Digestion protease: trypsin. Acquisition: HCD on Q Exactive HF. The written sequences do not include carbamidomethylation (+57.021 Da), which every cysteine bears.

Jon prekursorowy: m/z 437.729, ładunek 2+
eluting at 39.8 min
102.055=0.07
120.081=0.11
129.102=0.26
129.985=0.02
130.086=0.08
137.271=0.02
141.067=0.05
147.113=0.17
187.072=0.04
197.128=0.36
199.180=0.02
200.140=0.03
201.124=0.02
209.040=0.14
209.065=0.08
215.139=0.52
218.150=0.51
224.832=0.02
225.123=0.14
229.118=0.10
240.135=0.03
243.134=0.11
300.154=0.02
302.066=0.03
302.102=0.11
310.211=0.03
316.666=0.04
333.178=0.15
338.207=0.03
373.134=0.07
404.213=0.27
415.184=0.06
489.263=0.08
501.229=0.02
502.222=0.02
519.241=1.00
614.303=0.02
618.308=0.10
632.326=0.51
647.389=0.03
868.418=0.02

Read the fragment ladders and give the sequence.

The precursor ion (m/z 437.729, charge 2+) has a neutral mass of 873.443 Da.

Beginning at water plus a proton (19.018), read the y ions from the C-terminus:
y1 147.113: +128.095 = K
y2 218.150: +71.037 = A
y3 333.178: +115.028 = D
y4 404.213: +71.035 = A
y5 519.241: +115.028 = D
y6 632.326: +113.085 = L/I
Between the last y ion and the whole peptide (MH+): 242.12 = a gap that fits E + L/I, or K + N (order open)

The steps fix <242.12>LDADAK, where a mass stands for residues that they leave open. Leu and Ile weigh the same, so both are written L.

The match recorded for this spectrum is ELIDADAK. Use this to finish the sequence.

242.12: EL, 242.127 by calculation
The peptide's calculated mass is 873.444 Da.

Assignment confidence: near certain
Peaks accounted for: 102.055 a1; 129.102 y1-H2O; 130.086 y1-NH3; 147.113 y1; 187.072 int(DA); 200.140 y2-H2O; 201.124 y2-NH3; 215.139 a2; 218.150 y2; 225.123 b2-H2O; 229.118 int(ID); 243.134 b2; 300.154 int(IDA); 316.666 y6²⁺; 333.178 y3; 338.207 b3-H2O; 373.134 int(DADA); 404.213 y4; 415.184 int(IDAD); 501.229 y5-H2O; 519.241 y5; 632.326 y6